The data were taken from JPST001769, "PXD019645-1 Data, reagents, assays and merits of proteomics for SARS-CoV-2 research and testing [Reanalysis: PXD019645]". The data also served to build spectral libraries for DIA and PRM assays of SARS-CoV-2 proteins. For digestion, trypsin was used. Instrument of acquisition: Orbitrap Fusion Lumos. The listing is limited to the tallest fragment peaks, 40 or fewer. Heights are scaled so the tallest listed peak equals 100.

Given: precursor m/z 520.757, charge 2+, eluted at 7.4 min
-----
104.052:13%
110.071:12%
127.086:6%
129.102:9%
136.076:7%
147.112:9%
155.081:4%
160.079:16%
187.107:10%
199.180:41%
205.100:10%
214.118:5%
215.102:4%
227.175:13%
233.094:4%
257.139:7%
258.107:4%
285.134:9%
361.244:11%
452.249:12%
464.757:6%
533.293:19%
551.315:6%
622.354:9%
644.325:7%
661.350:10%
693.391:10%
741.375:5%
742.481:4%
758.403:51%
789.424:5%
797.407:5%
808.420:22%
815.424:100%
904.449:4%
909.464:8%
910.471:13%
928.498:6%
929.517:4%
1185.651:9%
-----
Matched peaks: y(1) = 147.11; y(4) = 452.25; y(5) = 551.32; y(6) = 622.35; y(7) = 693.39; y(8) = 808.42; y(9) = 909.46; b(2) = 233.09; y(1)-H2O = 129.10; a(2) = 205.10; DAA internal = 258.11; Imm-M = 104.05
Assignment: MTDAAVSFAK
Chance of being right: 99%
Chemical formula: C45H73N11O15S | Calculated mass: 1039.5008 Da | Backbone bonds with an ion: 7 of 9 | Precursor neutral mass: 1039.499 Da